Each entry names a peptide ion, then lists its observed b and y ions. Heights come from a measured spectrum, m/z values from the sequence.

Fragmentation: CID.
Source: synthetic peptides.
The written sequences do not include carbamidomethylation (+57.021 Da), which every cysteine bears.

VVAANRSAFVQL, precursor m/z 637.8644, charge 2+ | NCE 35
199.1441 Th, 400 (b2);
260.1605 Th, 2600 (y2);
270.1812 Th, 300 (b3);
306.1848 Th, 100 (b6 2+);
341.2183 Th, 300 (b4);
359.2289 Th, 1500 (y3);
410.7374 Th, 200 (y7 2+);
455.2613 Th, 200 (b5);
458.7536 Th, 1100 (b9 2+);
467.7589 Th, 100 (y8 2+);
503.2774 Th, 400 (y9 2+);
506.2973 Th, 3401 (y4);
508.2878 Th, 2000 (b10 2+);
538.7960 Th, 2200 (y10 2+);
572.3171 Th, 10000 (b11 2+);
577.3344 Th, 400 (y5);
588.3302 Th, 700 (y11 2+);
611.3624 Th, 1100 (b6);
664.3665 Th, 400 (y6);
698.3944 Th, 700 (b7);
769.4315 Th, 6001 (b8);
820.4676 Th, 300 (y7);
916.4999 Th, 5498 (b9);
934.5105 Th, 700 (y8);
1005.5476 Th, 600 (y9);
1015.5684 Th, 9800 (b10);
1076.5847 Th, 1600 (y10);
1143.6270 Th, 200 (b11)

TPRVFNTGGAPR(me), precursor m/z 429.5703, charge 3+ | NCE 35
143.5973 Th, 200 (y2 2+);
189.1346 Th, 200 (y1);
199.1077 Th, 100 (b2);
236.1373 Th, 300 (y5 2+);
286.1874 Th, 2800 (y2);
301.1765 Th, 100 (b5 2+);
343.6826 Th, 300 (y7 2+);
355.2088 Th, 200 (b3);
357.2245 Th, 900 (y3);
358.1979 Th, 1000 (b6 2+);
408.7218 Th, 10000 (b7 2+);
414.2459 Th, 4700 (y4);
437.2325 Th, 500 (b8 2+);
454.2773 Th, 300 (b4);
465.7432 Th, 200 (b9 2+);
466.7511 Th, 300 (y9 2+);
471.2674 Th, 4199 (y5);
501.2618 Th, 600 (b10 2+);
544.8016 Th, 200 (y10 2+);
549.7881 Th, 100 (b11 2+);
572.3151 Th, 600 (y6);
601.3456 Th, 800 (b5);
715.3886 Th, 1500 (b6);
816.4363 Th, 200 (b7)

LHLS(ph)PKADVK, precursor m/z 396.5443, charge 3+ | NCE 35
147.1128 Th, 500 (y1);
246.1812 Th, 6499 (y2);
251.1503 Th, 1500 (b2);
329.2001 Th, 2900 (y6 2+);
364.2343 Th, 2500 (b3);
378.6938 Th, 400 (b6 2+);
412.6993 Th, 1300 (y7 2+);
414.2124 Th, 200 (b7 2+);
432.2453 Th, 200 (y4);
469.2414 Th, 600 (y8 2+);
471.7259 Th, 10000 (b8 2+);
521.2601 Th, 100 (b9 2+);
531.2327 Th, 500 (b4);
537.7708 Th, 700 (y9 2+)

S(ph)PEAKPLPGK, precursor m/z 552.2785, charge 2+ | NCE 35
204.1343 Th, 200 (y2);
265.0584 Th, 200 (b2);
297.1202 Th, 300 (b5 2+);
301.1870 Th, 1801 (y3);
355.7316 Th, 200 (y7 2+);
394.1010 Th, 400 (b3);
402.1886 Th, 100 (b7 2+);
420.2529 Th, 4900 (y8 2+);
450.7150 Th, 100 (b8 2+);
465.1381 Th, 500 (b4);
468.7793 Th, 10000 (y9 2+);
479.2257 Th, 200 (b9 2+);
511.3239 Th, 1500 (y5);
593.2331 Th, 200 (b5);
639.4188 Th, 1100 (y6);
710.4559 Th, 2700 (y7);
803.3699 Th, 1000 (b7);
839.4985 Th, 200 (y8);
900.4227 Th, 100 (b8);
957.4442 Th, 200 (b9)

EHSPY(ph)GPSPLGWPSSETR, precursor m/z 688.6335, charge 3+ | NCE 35
276.1666 Th, 300 (y2);
338.6667 Th, 1700 (y6 2+);
354.1408 Th, 100 (b3);
376.1260 Th, 200 (b6 2+);
405.2092 Th, 300 (y3);
424.6524 Th, 100 (b7 2+);
431.7063 Th, 1000 (y7 2+);
460.2170 Th, 300 (y8 2+);
468.1684 Th, 200 (b8 2+);
492.2412 Th, 400 (y4);
516.7591 Th, 400 (y9 2+);
565.2855 Th, 5200 (y10 2+);
573.2368 Th, 1500 (b10 2+);
579.2733 Th, 600 (y5);
601.7476 Th, 1700 (b11 2+);
608.8015 Th, 200 (y11 2+);
657.3279 Th, 500 (y12 2+);
676.3260 Th, 10000 (y6);
694.2232 Th, 100 (b5);
694.7872 Th, 100 (b12 2+);
743.3135 Th, 300 (b13 2+);
751.2447 Th, 100 (b6);
786.8296 Th, 200 (b14 2+);
807.3534 Th, 200 (y14 2+);
830.3456 Th, 200 (b15 2+);
848.2975 Th, 100 (b7);
855.8798 Th, 200 (y15 2+);
862.4053 Th, 1400 (y7);
894.8669 Th, 300 (b16 2+);
899.3958 Th, 900 (y16 2+);
919.4268 Th, 1899 (y8);
935.3295 Th, 1200 (b8);
945.3907 Th, 200 (b17 2+);
1032.5109 Th, 200 (y9);
1129.5636 Th, 200 (y10);
1145.4663 Th, 300 (b10);
1202.4878 Th, 800 (b11);
1370.6699 Th, 200 (y13);
1388.5671 Th, 700 (b12)

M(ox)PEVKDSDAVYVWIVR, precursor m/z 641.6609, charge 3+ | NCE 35
245.0954 Th, 100 (b2);
274.1874 Th, 800 (y2);
287.1790 Th, 100 (y4 2+);
336.7132 Th, 300 (y5 2+);
374.1380 Th, 200 (b3);
387.2714 Th, 2000 (y3);
418.2449 Th, 1600 (y6 2+);
459.6973 Th, 500 (b8 2+);
467.7791 Th, 500 (y7 2+);
473.2065 Th, 500 (b4);
495.2159 Th, 1700 (b9 2+);
503.2976 Th, 200 (y8 2+);
544.7501 Th, 7100 (b10 2+);
560.8111 Th, 200 (y9 2+);
573.3508 Th, 10000 (y4);
601.3014 Th, 500 (b5);
604.3271 Th, 400 (y10 2+);
626.2817 Th, 5200 (b11 2+);
661.8406 Th, 1200 (y11 2+);
672.4191 Th, 5498 (y5);
675.8159 Th, 6001 (b12 2+);
716.3284 Th, 400 (b6);
725.8881 Th, 100 (y12 2+);
768.8556 Th, 1500 (b13 2+);
775.4223 Th, 700 (y13 2+);
803.3604 Th, 300 (b7);
825.3976 Th, 2500 (b14 2+);
835.4825 Th, 8101 (y6);
839.9436 Th, 400 (y14 2+);
874.9318 Th, 600 (b15 2+);
888.4700 Th, 600 (y15 2+);
918.3873 Th, 400 (b8);
934.5509 Th, 800 (y7);
989.4244 Th, 1400 (b9);
1005.5880 Th, 300 (y8);
1088.4928 Th, 2300 (b10);
1251.5562 Th, 500 (b11);
1350.6246 Th, 200 (b12)

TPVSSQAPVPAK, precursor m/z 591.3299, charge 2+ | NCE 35
199.1077 Th, 600 (b2);
218.1499 Th, 300 (y2);
298.1761 Th, 2500 (b3);
315.2027 Th, 9702 (y3);
385.2082 Th, 1200 (b4);
399.2294 Th, 200 (y8 2+);
414.2711 Th, 300 (y4);
442.7455 Th, 100 (y9 2+);
472.2402 Th, 400 (b5);
492.2797 Th, 1200 (y10 2+);
511.3239 Th, 4399 (y5);
540.8060 Th, 4900 (y11 2+);
582.3610 Th, 10000 (y6);
600.2988 Th, 600 (b6);
671.3359 Th, 2700 (b7);
710.4196 Th, 1700 (y7);
768.3887 Th, 200 (b8);
797.4516 Th, 4399 (y8);
867.4570 Th, 9902 (b9);
884.4836 Th, 9702 (y9);
964.5098 Th, 200 (b10);
983.5520 Th, 3201 (y10);
1035.5470 Th, 1400 (b11);
1080.6047 Th, 100 (y11)

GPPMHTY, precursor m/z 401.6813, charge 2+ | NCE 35
155.0815 Th, 2400 (b2);
182.0812 Th, 500 (y1);
252.1343 Th, 200 (b3);
276.1178 Th, 400 (y4 2+);
283.1288 Th, 300 (y2);
324.6441 Th, 700 (y5 2+);
373.1705 Th, 300 (y6 2+);
383.1747 Th, 300 (b4);
420.1878 Th, 200 (y3);
520.2336 Th, 300 (b5);
551.2283 Th, 500 (y4);
621.2814 Th, 300 (b6);
648.2810 Th, 10000 (y5)